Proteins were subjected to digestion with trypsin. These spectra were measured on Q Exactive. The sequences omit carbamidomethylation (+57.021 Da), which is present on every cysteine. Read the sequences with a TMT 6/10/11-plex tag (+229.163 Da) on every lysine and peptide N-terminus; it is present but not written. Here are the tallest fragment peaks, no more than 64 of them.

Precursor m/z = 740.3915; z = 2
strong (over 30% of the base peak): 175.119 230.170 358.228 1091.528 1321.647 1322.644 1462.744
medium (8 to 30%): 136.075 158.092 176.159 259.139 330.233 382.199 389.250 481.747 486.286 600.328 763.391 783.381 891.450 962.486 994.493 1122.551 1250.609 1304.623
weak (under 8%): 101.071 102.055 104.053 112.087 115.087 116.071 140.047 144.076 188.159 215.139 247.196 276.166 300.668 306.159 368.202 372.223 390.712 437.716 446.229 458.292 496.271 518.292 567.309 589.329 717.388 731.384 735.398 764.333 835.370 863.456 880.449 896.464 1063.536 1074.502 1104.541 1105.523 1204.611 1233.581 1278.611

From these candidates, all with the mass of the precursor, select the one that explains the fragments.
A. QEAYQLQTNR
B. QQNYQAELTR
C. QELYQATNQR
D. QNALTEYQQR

Option B, QQNYQAELTR.

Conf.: almost certain, 99%
Explained peaks: 101.07 Imm-Q, 102.06 Imm-E, 112.09 Imm-R-NH3, 136.08 Imm-Y, 158.09 y1-NH3, 175.12 y1, 215.14 int(LT), 230.17 intact tag, 259.14 y2-NH3, 276.17 y2, 330.23 a1, 358.23 b1, 372.22 y3-NH3, 389.25 y3, 458.29 a2, 486.29 b2, 518.29 y4, 589.33 y5, 600.33 b3, 717.39 y6, 731.38 prec-H2O++, 735.40 a4, 763.39 b4, 863.46 a5, 880.45 y7, 891.45 b5, 962.49 b6, 994.49 y8, 1063.54 a7, 1074.50 b7-NH3, 1091.53 b7, 1104.54 y9-H2O, 1105.52 y9-NH3, 1122.55 y9, 1204.61 b8